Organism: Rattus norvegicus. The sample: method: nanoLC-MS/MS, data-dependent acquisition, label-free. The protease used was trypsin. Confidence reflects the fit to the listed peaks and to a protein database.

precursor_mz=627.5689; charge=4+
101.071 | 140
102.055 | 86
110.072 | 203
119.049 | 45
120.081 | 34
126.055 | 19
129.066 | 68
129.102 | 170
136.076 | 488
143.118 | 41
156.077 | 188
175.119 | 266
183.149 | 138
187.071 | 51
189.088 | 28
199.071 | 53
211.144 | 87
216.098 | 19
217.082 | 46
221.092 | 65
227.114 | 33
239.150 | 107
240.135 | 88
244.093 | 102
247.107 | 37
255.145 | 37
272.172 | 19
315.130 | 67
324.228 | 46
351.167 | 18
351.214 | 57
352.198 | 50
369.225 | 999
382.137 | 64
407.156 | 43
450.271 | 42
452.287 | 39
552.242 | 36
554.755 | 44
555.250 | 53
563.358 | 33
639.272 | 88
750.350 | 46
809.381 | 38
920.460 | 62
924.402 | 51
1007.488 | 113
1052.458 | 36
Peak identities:
175.119 y1
272.172 y2
369.225 y3
750.350 y6
920.460 y8
1007.488 y9
255.145 y2-NH3
351.214 y3-H2O
352.198 y3-NH3
239.150 b2-H2O
240.135 b2-NH3
120.081 b2-H2O^2
450.271 b4-NH3
563.358 b5-NH3
101.071 a1
129.066 GA internal
183.149 PI-CO internal
187.071 AD internal
189.088 SE-CO internal
199.071 SE-H2O internal
211.144 PI internal
216.098 QS internal
217.082 SE internal
221.092 YG internal
244.093 GAD internal
315.130 GADA internal
324.228 PII internal
382.137 HED internal
407.156 YGAD internal
452.287 PIIQ internal
102.055 imm. E
110.072 imm. H
136.076 imm. Y
Candidates, best first:
- QKPIIQSEYGADAVSGLHEDPPR | good
Mods: none | Theoretical neutral mass: 2506.2452 Da | Precursor error: +0.5 ppm | Intensity explained: 81% | Bonds covered: 6 of 22 | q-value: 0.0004 | Organism: Rattus norvegicus | Measured neutral mass: 2506.246 Da